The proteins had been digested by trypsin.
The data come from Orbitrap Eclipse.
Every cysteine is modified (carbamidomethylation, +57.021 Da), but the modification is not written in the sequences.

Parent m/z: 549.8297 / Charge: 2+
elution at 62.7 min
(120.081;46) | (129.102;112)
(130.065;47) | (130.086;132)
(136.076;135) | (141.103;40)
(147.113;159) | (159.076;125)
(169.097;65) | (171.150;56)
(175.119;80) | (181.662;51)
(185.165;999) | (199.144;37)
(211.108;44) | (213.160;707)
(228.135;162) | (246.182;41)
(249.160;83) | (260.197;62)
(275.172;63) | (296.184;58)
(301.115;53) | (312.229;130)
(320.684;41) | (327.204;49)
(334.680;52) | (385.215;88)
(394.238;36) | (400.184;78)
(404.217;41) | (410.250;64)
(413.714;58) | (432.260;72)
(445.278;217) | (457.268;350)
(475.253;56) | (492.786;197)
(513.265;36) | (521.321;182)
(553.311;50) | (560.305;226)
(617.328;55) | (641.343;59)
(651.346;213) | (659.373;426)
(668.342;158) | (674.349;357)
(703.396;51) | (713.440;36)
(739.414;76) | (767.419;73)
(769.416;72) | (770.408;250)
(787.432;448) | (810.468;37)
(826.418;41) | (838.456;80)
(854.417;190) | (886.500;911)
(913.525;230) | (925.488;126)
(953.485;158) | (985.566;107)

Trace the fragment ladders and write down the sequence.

A precursor at m/z 549.8297 with charge 2+ means a neutral mass of 1097.645 Da.

y series, C-terminal residue first, counted from water plus a proton (19.018):
y1 147.113: +128.095 = K
y? 275.172: +128.059 = tentatively Q, or A + G, order unknown
y? 404.217: +129.045 = E
y? 475.253: +71.036 = A
y? 617.328: +142.075 = maybe A + A
y? 674.349: +57.021 = G
y? 787.432: +113.083 = L/I
y? 886.500: +99.068 = V
y? 985.566: +99.066 = V
Gap from the last y ion to MH+: 113.09 = L/I

b series, N-terminal end first, starting from the mass of a proton (1.007):
b2 213.160: +212.153 = tentatively L/I + V, order unknown
b3 312.229: +99.069 = V

Partial sequence: LVVLG[142.075 Da]AE[128.059 Da]K. Leu and Ile weigh the same, so both are written L.

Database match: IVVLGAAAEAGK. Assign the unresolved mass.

The gap of 142.075 is AA, calculated 142.074.
The gap of 128.059 is AG, calculated 128.059.
Calculated mass 1097.644 Da; observed 1097.645 Da.

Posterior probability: 99%
Peak assignments: y1-H2O+ at 129.102, y1-NH3+ at 130.086, y1+ at 147.113, int VV-CO at 171.150, a2+ at 185.165, int VV at 199.144, b2+ at 213.160, y3+ at 275.172, b3+ at 312.229, y9-H2O++ at 385.215, y4+ at 404.217, y5+ at 475.253, y7+ at 617.328, y8+ at 674.349, y9-H2O+ at 769.416, y9-NH3+ at 770.408, y9+ at 787.432, y10+ at 886.500, y11+ at 985.566
Probably mixed in: DAPIRDWVK, charge 2, m/z 550.30; its peaks: y2+ at 246.182, y3+ at 432.260, b5+ at 553.311, b6+ at 668.342, b7+ at 854.417, y7+ at 913.525, b8+ at 953.485